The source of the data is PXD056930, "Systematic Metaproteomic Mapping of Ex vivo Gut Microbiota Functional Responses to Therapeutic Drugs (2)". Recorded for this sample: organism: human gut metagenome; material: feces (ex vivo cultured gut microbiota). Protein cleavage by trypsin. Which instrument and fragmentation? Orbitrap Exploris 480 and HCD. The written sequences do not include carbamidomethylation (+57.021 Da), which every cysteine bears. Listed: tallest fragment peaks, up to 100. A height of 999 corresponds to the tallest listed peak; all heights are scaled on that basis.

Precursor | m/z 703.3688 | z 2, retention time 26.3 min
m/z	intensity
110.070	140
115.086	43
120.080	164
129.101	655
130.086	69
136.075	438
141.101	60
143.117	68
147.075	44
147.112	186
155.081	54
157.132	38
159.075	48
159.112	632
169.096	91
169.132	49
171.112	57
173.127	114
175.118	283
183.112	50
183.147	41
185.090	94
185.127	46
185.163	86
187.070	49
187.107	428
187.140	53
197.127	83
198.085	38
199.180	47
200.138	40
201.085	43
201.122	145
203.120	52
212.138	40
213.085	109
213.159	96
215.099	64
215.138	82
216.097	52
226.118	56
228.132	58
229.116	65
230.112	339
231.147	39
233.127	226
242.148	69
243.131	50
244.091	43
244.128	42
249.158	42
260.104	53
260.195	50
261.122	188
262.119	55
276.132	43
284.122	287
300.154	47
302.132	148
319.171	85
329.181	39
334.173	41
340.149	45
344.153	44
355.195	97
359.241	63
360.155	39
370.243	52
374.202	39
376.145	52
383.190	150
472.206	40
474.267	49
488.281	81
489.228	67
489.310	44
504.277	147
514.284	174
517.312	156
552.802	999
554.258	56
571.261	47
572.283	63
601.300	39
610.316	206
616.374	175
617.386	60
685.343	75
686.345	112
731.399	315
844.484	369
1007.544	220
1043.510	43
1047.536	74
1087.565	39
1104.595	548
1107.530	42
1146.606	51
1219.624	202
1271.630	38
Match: SVDPYLDKEALR 50%; or SVDPYLDKEAIR 50%
The sequence fits with Ile and with Leu.
Measured neutral mass: 1404.723 Da
Marked peaks (top candidate): 136.075 imm(Y), 157.132 internal AL-CO, 159.112 a2+, 169.096 b2-H2O+, 175.118 y1+, 185.090 internal DP-CO, 185.127 internal AL, 187.107 b2+, 201.085 internal EA, 201.122 internal LD-CO, 213.085 internal DP, 215.099 internal VD, 229.116 internal LD, 233.127 internal PY-CO, 244.128 internal DK, 261.122 internal PY, 284.122 b3-H2O+, 302.132 b3+, 329.181 internal KEA, 359.241 y3+, 376.145 internal DPY, 488.281 y4+, 489.228 internal DPYL, 504.277 y8++, 552.802 y9++, 610.316 y10++, 616.374 y5+, 731.399 y6+, 844.484 y7+, 1007.544 y8+, 1087.565 y9-NH3+, 1104.595 y9+, 1219.624 y10+